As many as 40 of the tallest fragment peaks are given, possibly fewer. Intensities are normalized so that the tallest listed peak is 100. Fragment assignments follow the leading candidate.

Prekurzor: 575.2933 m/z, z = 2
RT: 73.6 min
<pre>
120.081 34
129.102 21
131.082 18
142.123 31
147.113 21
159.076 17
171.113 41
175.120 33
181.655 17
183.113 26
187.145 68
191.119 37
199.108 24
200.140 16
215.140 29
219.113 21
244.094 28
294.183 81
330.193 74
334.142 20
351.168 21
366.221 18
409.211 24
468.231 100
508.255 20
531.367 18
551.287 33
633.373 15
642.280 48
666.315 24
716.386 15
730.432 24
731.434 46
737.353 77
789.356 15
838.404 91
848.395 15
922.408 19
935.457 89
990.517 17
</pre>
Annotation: {"y1 +K": 147.113, "y2 +F": 294.183, "y3 +D": 409.211, "y5 +AA": 551.287, "y6 +D": 666.315, "y7 +A": 737.353, "y8 +T": 838.404, "y9 +P": 935.457, "y9^2": 468.231, "b2 +IT": 215.140, "y1-H2O": 129.102, "a2": 187.145, "int. TP-CO": 171.113, "int. TP": 199.108, "int. ADF": 334.142, "imm F": 120.081}
Matches:
* ITPTADAADFK 99%
PTMs: none
Calculated monoisotopic mass: 1148.5714 Da
Share of listed intensity explained: 56%
Cleavages seen: 8 of 10
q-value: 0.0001
Protein: Probable fatty oxidation protein FadB (fadB, O53872)
Protein positions: 393-403
Protein's organism: Mycobacterium tuberculosis
Measured neutral mass: 1148.572 Da

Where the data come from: The biological material was derived from Mycobacterium tuberculosis H37Rv. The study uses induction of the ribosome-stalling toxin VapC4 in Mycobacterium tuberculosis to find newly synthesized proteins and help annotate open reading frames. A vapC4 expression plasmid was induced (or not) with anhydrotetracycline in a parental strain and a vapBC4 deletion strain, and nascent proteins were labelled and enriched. Protein cleavage by trypsin. MS used: Orbitrap Eclipse.